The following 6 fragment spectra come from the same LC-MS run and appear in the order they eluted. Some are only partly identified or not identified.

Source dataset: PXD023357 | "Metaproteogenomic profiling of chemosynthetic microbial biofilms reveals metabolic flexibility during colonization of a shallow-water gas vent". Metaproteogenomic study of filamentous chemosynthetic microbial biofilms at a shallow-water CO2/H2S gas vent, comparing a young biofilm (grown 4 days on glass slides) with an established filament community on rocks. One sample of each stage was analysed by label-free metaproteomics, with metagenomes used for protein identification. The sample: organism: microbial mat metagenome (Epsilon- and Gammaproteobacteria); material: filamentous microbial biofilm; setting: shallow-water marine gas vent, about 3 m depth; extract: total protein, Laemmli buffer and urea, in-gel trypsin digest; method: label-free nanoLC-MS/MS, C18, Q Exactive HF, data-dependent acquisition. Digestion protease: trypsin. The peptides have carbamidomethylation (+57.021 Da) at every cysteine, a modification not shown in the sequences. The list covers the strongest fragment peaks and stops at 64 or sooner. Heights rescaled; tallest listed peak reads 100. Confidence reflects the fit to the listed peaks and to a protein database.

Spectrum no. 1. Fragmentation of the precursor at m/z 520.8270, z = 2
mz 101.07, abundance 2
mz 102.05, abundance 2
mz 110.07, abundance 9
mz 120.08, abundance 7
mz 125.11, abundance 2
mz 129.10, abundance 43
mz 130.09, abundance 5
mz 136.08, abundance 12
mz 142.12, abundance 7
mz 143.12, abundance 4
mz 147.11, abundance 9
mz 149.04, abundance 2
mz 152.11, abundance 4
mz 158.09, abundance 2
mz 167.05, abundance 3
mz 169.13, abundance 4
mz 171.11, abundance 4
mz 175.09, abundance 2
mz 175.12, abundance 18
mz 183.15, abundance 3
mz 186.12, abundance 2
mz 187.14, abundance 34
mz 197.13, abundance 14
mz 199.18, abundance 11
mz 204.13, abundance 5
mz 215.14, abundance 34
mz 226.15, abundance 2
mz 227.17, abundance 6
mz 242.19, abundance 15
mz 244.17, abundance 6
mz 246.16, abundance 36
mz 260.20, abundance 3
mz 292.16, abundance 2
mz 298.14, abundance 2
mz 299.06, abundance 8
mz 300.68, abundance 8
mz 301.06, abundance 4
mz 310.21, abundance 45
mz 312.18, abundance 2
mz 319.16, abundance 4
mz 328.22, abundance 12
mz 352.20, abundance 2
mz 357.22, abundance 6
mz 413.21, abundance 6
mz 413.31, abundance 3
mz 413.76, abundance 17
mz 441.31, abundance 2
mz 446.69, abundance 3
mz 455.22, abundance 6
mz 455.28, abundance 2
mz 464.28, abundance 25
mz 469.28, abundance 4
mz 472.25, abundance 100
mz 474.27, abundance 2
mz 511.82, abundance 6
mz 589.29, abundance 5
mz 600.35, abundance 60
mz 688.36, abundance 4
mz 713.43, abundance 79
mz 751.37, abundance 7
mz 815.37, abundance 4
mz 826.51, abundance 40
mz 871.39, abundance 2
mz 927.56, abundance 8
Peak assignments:
  175.12 y1 +R
  246.16 y2 +A
  472.25 y4 +PE
  600.35 y5 +K
  300.68 y5^2+
  713.43 y6 +L
  357.22 y6^2+
  826.51 y7 +I
  413.76 y7^2+
  927.56 y8 +T
  464.28 y8^2+
  215.14 b2 +LT
  328.22 b3 +I
  441.31 b4 +L
  158.09 y1-NH3
  455.22 y4-NH3
  292.16 y5-NH3^2+
  455.28 y8-H2O^2+
  197.13 b2-H2O
  310.21 b3-H2O
  187.14 a2
  413.31 a4
  511.82 precursor-H2O^2+
  199.18 IL-CO internal
  226.15 KP internal
  227.17 IL internal
  242.19 LK internal
  298.14 PEA internal
  102.05 Imm-E
Proposed sequence: LTILKPEAR 0.50; or LTLLKPEAR 0.50
These differ only by I and L, which have the same mass.

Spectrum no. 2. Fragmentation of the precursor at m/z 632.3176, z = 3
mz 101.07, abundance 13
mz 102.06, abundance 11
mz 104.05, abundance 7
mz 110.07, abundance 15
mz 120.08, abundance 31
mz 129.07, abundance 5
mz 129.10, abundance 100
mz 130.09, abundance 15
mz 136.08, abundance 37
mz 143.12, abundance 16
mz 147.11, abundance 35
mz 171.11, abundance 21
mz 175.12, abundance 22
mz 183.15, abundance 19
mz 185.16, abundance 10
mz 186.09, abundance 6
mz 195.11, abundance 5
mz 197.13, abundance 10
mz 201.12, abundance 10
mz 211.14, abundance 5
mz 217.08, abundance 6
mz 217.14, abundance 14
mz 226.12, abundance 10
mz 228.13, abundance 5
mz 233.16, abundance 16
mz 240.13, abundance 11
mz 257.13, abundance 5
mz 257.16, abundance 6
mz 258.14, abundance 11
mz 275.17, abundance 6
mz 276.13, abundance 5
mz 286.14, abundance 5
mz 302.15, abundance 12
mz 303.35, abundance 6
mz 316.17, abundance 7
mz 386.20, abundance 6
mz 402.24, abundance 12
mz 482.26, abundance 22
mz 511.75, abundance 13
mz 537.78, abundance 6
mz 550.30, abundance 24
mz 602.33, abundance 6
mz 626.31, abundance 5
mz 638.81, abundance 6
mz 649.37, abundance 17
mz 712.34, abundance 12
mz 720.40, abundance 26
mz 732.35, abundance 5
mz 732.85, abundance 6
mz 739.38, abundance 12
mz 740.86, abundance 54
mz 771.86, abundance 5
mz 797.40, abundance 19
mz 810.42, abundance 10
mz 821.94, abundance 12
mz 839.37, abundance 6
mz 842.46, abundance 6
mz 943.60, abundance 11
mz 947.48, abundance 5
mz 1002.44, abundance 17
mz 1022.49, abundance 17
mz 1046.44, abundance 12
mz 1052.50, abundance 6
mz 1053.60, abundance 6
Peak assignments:
  175.12 y1 +R
  602.33 y5
  739.38 y6 +H
  810.42 y7 +A
  947.48 y8 +H
  638.81 y12^2+
  712.34 y13^2+ +F
  740.86 y14^2+ +G
  797.40 y15^2+ +I
  171.11 b2 +VA
  302.15 b3 +M
  143.12 a2
  626.31 precursor-H2O^3+
  316.17 AMI internal
  101.07 Imm-Q
  102.06 Imm-E
  104.05 Imm-M
  110.07 Imm-H
  120.08 Imm-F
Proposed sequence: VAMIGFGSQGHAHAENLR 0.99
PTMs: none | Calculated mass: 1893.9268 Da | Matched intensity: 32% | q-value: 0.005

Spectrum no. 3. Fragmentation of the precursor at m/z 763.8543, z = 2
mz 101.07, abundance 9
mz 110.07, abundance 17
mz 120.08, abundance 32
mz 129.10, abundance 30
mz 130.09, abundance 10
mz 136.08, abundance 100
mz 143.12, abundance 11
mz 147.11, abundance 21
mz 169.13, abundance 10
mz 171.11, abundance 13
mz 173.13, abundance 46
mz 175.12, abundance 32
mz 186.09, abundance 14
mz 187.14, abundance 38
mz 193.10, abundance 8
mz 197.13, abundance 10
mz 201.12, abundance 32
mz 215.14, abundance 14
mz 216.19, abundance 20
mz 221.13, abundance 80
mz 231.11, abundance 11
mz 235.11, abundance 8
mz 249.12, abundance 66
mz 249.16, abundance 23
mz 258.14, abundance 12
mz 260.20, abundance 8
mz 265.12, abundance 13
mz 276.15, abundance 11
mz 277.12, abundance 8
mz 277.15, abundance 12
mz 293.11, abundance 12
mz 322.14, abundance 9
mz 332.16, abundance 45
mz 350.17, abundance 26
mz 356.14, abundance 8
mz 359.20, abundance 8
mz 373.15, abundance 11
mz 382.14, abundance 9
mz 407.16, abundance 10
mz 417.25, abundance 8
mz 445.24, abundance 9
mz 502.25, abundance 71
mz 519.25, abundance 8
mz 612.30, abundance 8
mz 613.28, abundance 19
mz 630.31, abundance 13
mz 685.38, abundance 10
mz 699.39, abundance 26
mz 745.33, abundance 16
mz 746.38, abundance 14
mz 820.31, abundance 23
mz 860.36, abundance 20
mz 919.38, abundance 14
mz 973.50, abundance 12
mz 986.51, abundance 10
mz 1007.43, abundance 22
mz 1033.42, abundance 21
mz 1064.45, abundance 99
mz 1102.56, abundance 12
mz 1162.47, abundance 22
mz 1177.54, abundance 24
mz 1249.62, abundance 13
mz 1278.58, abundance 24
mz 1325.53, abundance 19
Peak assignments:
  147.11 y1 +K
  276.15 y2 +E
  502.25 y4 +PE
  630.31 y5 +Q
  745.33 y6 +D
  860.36 y7 +D
  1007.43 y8 +F
  1064.45 y9 +G
  1177.54 y10 +I
  1278.58 y11 +T
  249.12 b2 +TF
  350.17 b3 +T
  129.10 y1-H2O
  130.09 y1-NH3
  258.14 y2-H2O
  612.30 y5-H2O
  613.28 y5-NH3
  231.11 b2-H2O
  332.16 b3-H2O
  445.24 b4-H2O
  221.13 a2
  143.12 IG-CO internal
  171.11 IG internal
  187.14 TI-CO internal
  197.13 TI-H2O internal
  215.14 TI internal
  356.14 PEE internal
  101.07 Imm-Q
  120.08 Imm-F
Proposed sequence: TFTIGFDDQPEEK 0.99
PTMs: none | Calculated mass: 1525.6937 Da | Matched intensity: 56% | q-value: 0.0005

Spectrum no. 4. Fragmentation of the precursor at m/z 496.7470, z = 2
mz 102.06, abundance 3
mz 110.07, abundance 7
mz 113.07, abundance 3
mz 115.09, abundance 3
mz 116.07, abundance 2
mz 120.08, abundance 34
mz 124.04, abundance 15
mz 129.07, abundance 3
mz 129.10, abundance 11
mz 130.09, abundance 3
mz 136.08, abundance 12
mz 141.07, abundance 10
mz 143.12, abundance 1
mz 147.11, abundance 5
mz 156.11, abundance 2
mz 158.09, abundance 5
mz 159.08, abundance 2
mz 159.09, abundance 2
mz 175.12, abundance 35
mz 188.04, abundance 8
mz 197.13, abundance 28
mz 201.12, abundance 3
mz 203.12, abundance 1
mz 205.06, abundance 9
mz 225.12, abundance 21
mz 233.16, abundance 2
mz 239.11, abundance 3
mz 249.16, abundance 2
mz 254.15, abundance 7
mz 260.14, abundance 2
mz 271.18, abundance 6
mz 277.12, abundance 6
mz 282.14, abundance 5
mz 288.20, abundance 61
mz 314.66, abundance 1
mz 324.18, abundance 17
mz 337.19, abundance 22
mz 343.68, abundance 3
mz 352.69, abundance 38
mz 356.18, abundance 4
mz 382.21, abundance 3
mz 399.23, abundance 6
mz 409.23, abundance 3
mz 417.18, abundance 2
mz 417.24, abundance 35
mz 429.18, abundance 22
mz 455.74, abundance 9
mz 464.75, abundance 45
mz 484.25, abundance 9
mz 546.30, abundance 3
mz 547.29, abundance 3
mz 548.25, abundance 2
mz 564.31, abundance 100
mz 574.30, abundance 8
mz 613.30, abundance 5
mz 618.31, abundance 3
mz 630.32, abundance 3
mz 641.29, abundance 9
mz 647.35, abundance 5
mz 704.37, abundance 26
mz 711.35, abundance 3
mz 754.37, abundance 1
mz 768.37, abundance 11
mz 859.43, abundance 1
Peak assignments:
  175.12 y1 +R
  288.20 y2 +L
  417.24 y3 +E
  564.31 y4 +F
  711.35 y5 +M[Oxidation]
  356.18 y5^2+
  768.37 y6 +G
  225.12 b2 +[Gln->pyro-Glu]-QL
  282.14 b3 +G
  429.18 b4 +M[Oxidation]
  158.09 y1-NH3
  271.18 y2-NH3
  399.23 y3-H2O
  546.30 y4-H2O
  547.29 y4-NH3
  647.35 y5-CH4SO
  324.18 y5-CH4SO^2+
  704.37 y6-CH4SO
  641.29 b6-CH4SO
  754.37 b7-CH4SO
  197.13 a2
  254.15 a3
  464.75 precursor-CH4SO^2+
  205.06 GM[Oxidation] internal
  277.12 FE internal
  102.06 Imm-E
  120.08 Imm-F
Proposed sequence: [Gln->pyro-Glu]-QLGM[Oxidation]FELR 0.99
PTMs: cyclisation to pyroglutamate on the N-terminus and oxidation on M4 | Calculated mass: 991.4797 Da | Matched intensity: 71% | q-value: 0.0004

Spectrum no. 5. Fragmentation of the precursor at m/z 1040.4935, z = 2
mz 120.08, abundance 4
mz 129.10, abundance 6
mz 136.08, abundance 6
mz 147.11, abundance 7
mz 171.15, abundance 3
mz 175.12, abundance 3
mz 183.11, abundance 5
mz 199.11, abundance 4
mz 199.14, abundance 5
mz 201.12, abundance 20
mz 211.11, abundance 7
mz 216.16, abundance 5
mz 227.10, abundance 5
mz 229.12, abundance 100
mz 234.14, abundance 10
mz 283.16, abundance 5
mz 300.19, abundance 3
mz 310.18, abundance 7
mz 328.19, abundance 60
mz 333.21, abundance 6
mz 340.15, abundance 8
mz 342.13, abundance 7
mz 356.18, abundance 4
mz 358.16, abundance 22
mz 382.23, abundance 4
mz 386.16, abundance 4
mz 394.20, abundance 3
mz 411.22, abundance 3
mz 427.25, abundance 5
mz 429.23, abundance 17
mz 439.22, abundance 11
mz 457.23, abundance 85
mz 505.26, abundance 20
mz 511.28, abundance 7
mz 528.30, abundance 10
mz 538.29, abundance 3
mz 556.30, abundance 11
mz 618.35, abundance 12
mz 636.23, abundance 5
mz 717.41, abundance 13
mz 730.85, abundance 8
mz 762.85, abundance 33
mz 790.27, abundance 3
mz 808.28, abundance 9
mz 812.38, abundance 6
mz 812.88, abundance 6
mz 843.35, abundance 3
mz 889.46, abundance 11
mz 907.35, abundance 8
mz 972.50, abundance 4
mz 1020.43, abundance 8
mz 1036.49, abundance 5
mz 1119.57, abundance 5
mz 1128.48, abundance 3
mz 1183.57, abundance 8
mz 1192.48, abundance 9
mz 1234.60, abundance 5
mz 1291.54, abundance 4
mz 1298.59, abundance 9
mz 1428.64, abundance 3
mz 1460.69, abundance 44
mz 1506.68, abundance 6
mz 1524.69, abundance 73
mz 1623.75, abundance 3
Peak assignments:
  147.11 y1 +K
  234.14 y2 +S
  333.21 y3 +V
  505.26 y5 +GD
  618.35 y6 +I
  717.41 y7 +V
  889.46 y9 +GD
  1183.57 y11 +YM
  1298.59 y12 +D
  1524.69 y14 +PE
  762.85 y14^2+
  1623.75 y15 +V
  812.38 y15^2+
  229.12 b2 +VE
  328.19 b3 +V
  457.23 b4 +E
  556.30 b5 +V
  129.10 y1-H2O
  1506.68 y14-H2O
  211.11 b2-H2O
  310.18 b3-H2O
  439.22 b4-H2O
  538.29 b5-H2O
  201.12 a2
  300.19 a3
  429.23 a4
  528.30 a5
  199.11 PE-CO internal
  227.10 PE internal
  340.15 EVE-H2O internal
  342.13 PED internal
  358.16 EVE internal
  636.23 PEDYM internal
  136.08 Imm-Y
  812.88 y15^2+ isotope
Proposed sequence: VEVEVPEDYMGDVIGDVSK 0.99
PTMs: none | Calculated mass: 2078.9718 Da | Matched intensity: 77% | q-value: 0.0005

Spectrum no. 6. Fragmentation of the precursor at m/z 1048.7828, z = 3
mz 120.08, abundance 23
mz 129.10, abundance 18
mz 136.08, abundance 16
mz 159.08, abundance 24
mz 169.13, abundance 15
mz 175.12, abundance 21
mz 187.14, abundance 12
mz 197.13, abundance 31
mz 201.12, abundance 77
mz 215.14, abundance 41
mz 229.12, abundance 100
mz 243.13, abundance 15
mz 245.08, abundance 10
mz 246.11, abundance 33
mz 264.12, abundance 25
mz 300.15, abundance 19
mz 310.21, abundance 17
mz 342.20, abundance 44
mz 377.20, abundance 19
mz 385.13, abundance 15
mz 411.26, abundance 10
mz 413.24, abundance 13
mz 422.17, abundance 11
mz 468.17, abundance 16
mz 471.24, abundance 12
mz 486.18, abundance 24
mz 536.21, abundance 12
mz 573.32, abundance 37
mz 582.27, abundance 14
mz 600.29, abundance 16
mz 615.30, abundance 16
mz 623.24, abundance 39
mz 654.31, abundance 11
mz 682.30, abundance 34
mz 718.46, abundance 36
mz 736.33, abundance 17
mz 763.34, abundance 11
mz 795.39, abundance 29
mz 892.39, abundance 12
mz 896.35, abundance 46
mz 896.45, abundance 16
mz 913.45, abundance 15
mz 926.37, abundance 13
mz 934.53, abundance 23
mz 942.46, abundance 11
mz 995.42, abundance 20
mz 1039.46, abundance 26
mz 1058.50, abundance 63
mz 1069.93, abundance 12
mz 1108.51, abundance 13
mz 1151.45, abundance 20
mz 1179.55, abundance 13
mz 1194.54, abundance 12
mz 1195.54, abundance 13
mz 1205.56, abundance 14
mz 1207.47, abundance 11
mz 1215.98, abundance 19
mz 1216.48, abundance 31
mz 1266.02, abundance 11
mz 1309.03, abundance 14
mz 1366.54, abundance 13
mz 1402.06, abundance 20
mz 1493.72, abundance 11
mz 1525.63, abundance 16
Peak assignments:
  422.17 y3 +CDK
  536.21 y4 +N
  623.24 y5 +S
  736.33 y6 +I
  896.35 y7 +C
  995.42 y8 +V
  1108.51 y9 +L
  1179.55 y10 +A
  1525.63 y13 +CAD
  1069.93 y18^2+
  1151.45 y19^2+ +Y
  1215.98 y20^2+ +E
  1309.03 y22^2+ +SV
  1366.54 y23^2+ +D
  1402.06 y24^2+ +A
  229.12 b2 +DL
  342.20 b3 +I
  413.24 b4 +A
  615.30 b6 +DS
  129.10 y1-H2O
  1207.47 y20-NH3^2+
  201.12 a2
  300.15 IAD internal
  136.08 Imm-Y
  1216.48 y20^2+ isotope
Proposed sequence: DLIADSVEYMCNAHCADALVCISNCDK 0.99
PTMs: only the fixed ones | Calculated mass: 3143.3127 Da | Matched intensity: 44% | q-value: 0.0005